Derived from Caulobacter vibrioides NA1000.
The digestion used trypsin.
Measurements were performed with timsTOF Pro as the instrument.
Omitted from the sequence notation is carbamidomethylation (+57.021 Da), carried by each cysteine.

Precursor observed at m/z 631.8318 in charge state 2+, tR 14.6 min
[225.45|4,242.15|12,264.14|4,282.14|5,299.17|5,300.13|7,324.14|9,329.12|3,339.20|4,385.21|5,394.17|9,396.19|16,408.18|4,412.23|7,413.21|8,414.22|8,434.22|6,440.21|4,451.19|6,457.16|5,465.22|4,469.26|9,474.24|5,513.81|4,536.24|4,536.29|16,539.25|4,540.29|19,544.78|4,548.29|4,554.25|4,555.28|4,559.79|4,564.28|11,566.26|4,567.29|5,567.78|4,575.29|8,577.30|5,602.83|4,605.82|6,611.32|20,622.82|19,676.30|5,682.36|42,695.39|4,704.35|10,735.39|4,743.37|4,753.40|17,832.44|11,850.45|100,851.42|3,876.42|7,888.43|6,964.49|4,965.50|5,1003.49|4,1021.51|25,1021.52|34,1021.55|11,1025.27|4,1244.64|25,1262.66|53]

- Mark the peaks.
  412.23 y4, 540.29 y6 +AG, 611.32 y7 +A, 682.36 y8 +A, 753.40 y9 +A, 850.45 y10 +P, 964.49 y11 +N, 1021.52 y12 +G, 575.29 y13^2 +Q, 242.15 b2 +LQ, 299.17 b3 +G, 413.21 b4 +N, 474.24 y11-17^2, 282.14 b3-17, 396.19 b4-17, 564.28 b6-17, 622.82 precursor-18^2, 1262.66 precursor

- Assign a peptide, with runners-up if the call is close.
  LQGNPAAAAGHGAK
Conf.: 0.99